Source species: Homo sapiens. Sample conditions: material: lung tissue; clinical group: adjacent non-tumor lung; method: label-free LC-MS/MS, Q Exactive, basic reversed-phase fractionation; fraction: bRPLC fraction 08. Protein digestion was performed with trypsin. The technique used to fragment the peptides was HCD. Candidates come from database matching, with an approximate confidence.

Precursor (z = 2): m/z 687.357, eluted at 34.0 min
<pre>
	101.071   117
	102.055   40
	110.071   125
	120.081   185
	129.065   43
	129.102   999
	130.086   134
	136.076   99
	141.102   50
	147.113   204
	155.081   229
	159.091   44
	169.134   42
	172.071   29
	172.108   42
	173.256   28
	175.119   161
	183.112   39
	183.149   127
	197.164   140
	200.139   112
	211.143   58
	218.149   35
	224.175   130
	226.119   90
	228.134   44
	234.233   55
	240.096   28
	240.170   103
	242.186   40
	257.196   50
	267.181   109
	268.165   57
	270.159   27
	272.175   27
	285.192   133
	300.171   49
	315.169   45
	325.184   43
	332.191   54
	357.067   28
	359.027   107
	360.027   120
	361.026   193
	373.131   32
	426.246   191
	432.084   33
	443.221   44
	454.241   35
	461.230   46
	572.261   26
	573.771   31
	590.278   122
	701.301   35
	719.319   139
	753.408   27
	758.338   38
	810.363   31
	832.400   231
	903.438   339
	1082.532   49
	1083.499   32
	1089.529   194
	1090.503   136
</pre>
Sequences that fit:
- [+43.0058]-KIWALEEENAK 99%
Modifications: carbamylation on the N-terminus; Theoretical neutral mass: 1372.6987 Da; Backbone bonds with an ion: 10 of 10; From protein: Periplakin (PPL, O60437); Location: 1157-1167; Precursor neutral mass: 1372.699 Da; Order not shown by the fragments: none
Assignments:
mz,ion
102.055,imm. E
129.102,y(1)-H2O
130.086,y(1)-NH3
147.113,y(1)
159.091,imm. W
172.108,b(1)
200.139,y(2)-H2O
218.149,y(2)
257.196,a(2)
267.181,b(2)-H2O
268.165,b(2)-NH3
285.192,b(2)
315.169,y(3)-NH3
332.191,y(3)
373.131,int EEN
443.221,y(4)-H2O
454.241,b(3)-NH3
461.230,y(4)
572.261,y(5)-H2O
590.278,y(5)
701.301,y(6)-H2O
719.319,y(6)
832.400,y(7)
903.438,y(8)
1089.529,y(9)